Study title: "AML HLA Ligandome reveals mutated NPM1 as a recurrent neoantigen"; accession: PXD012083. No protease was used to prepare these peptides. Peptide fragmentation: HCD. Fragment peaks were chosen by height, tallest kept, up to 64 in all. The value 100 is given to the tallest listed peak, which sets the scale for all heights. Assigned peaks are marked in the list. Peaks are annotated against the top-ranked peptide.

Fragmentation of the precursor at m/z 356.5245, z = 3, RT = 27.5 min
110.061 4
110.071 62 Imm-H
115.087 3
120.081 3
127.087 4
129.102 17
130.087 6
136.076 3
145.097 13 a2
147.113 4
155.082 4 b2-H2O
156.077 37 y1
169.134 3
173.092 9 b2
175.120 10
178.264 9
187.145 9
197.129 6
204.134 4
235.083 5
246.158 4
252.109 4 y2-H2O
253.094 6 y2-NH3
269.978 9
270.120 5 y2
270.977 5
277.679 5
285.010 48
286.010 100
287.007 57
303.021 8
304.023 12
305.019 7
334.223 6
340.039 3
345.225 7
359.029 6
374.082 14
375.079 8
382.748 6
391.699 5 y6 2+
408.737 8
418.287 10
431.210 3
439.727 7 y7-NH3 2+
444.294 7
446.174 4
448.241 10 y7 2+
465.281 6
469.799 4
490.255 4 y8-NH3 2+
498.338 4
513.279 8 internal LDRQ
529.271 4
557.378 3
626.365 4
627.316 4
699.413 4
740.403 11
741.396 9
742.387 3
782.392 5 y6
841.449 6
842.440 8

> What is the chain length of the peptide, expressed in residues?
Peptide length = 9 residues.

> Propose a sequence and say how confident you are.
1) ATLDRQLNH (prob. 99%)